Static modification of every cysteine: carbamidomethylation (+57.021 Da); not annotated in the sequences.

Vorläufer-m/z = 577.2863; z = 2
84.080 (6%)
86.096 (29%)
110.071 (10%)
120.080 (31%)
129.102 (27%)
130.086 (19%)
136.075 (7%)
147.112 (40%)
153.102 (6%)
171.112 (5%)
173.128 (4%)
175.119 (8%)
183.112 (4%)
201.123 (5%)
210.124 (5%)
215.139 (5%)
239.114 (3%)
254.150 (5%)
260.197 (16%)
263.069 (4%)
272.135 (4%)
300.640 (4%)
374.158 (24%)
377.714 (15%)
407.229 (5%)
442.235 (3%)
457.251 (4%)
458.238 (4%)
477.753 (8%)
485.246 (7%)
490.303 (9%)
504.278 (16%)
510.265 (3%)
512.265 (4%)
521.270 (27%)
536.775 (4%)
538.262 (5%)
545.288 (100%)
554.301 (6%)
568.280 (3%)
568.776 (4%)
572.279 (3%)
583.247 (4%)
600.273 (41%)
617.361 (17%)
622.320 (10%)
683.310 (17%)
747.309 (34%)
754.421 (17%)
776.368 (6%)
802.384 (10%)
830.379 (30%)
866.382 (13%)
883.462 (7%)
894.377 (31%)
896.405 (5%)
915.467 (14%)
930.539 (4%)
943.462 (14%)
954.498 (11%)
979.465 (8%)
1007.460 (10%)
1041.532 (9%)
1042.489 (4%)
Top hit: RDNVDM(ox)FIK, 99%
Formula: C49H80N14O16S
Error: -1.5 ppm
Share of listed intensity explained: 66%
Bond coverage: 6 of 8
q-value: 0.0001
Neutral mass: 1152.558 Da
Fragment assignments:
84.080 (6%) <imm(K-NH3)>
86.096 (29%) <imm(L/I)>
110.071 (10%) <unknown>
120.080 (31%) <imm(F)>
129.102 (27%) <y1-H2O+>
130.086 (19%) <y1-NH3+>
136.075 (7%) <unknown>
147.112 (40%) <y1+>
153.102 (6%) <unknown>
171.112 (5%) <unknown>
173.128 (4%) <unknown>
175.119 (8%) <unknown>
183.112 (4%) <unknown>
201.123 (5%) <unknown>
210.124 (5%) <unknown>
215.139 (5%) <unknown>
239.114 (3%) <unknown>
254.150 (5%) <unknown>
260.197 (16%) <y2+>
263.069 (4%) <unknown>
272.135 (4%) <b2+>
300.640 (4%) <b5++>
374.158 (24%) <b6++>
377.714 (15%) <unknown>
407.229 (5%) <unknown>
442.235 (3%) <unknown>
457.251 (4%) <a4+>
458.238 (4%) <unknown>
477.753 (8%) <unknown>
485.246 (7%) <b4+>
490.303 (9%) <y4-CH4SO+>
504.278 (16%) <unknown>
510.265 (3%) <unknown>
512.265 (4%) <unknown>
521.270 (27%) <unknown>
536.775 (4%) <unknown>
538.262 (5%) <unknown>
545.288 (100%) <p-CH4SO++>
554.301 (6%) <y4+>
568.280 (3%) <p-H2O++>
568.776 (4%) <p-NH3++>
572.279 (3%) <a5+>
583.247 (4%) <b5-NH3+>
600.273 (41%) <b5+>
617.361 (17%) <unknown>
622.320 (10%) <unknown>
683.310 (17%) <b6-CH4SO+>
747.309 (34%) <b6+>
754.421 (17%) <unknown>
776.368 (6%) <unknown>
802.384 (10%) <unknown>
830.379 (30%) <b7-CH4SO+>
866.382 (13%) <a7+>
883.462 (7%) <unknown>
894.377 (31%) <b7+>
896.405 (5%) <unknown>
915.467 (14%) <unknown>
930.539 (4%) <unknown>
943.462 (14%) <b8-CH4SO+>
954.498 (11%) <unknown>
979.465 (8%) <a8+>
1007.460 (10%) <b8+>
1041.532 (9%) <unknown>
1042.489 (4%) <unknown>
Another precursor seems to contribute: ISAEHLSIER [z=2] - 175.119: y1+, 201.123: b2+, 504.278: y4+, 538.262: b5+, 617.361: y5+, 754.421: y6+, 883.462: y7+, 954.498: y8+, 1041.532: y9+

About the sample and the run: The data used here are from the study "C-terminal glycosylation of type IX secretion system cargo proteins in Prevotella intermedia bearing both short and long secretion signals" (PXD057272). The sample was taken from Prevotella intermedia ATCC 25611 = DSM 20706. The sample: strain: ATCC 25611; medium: brain-heart infusion and tryptic soy broth with hemin, vitamin K and cysteine; time: 24 h growth. Proteins were subjected to digestion with trypsin. Data acquired on Orbitrap Fusion Lumos.